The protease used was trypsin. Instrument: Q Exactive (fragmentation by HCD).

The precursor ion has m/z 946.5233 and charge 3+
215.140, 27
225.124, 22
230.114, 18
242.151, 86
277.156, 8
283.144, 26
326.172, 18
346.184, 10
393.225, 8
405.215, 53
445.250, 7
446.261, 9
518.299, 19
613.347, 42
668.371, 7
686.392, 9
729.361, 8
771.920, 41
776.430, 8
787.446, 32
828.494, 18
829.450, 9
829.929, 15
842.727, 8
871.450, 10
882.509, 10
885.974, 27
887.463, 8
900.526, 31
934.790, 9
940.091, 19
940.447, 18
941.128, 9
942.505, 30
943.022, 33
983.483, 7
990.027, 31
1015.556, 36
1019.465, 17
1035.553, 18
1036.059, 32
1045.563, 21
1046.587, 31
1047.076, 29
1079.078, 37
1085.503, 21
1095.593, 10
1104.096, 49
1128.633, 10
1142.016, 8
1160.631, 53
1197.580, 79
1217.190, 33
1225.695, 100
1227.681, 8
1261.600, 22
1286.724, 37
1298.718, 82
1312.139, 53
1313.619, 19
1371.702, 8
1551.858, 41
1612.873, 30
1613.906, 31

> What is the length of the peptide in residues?
25 amino acid residues.

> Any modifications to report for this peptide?
Negative.

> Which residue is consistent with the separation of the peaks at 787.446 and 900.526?
Spacing 113.080 -> leucine or isoleucine (L/I), residue mass 113.084.

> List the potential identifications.
LQYLIDLGRVDPTQPIDLTQLVNGR
Chance of being right: 0.99

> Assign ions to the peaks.
int. LT = 215.140, b2-NH3 = 225.124, int. TQ = 230.114, b2 = 242.151, int. YL = 277.156, int. PID = 326.172, y3 = 346.184, b3 = 405.215, y4 = 445.250, b4 = 518.299, y11++ = 613.347, y12-H2O++ = 668.371, y6 = 686.392, y14++ = 776.430, y7 = 787.446, y8-H2O = 882.509, y8 = 900.526, y18++ = 990.027, y9 = 1015.556, y19++ = 1046.587, y20-NH3++ = 1095.593, y20++ = 1104.096, y10 = 1128.633, y21++ = 1160.631, y22++ = 1217.190, y11 = 1225.695, b11 = 1286.724, y23++ = 1298.718, y14 = 1551.858, b14 = 1612.873

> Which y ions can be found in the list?
y3, y4, y6, y7, y8, y9, y10, y11, y14, y18, y19, y20, y21, y22 and y23.

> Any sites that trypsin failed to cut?
The peptide has 1, after R9.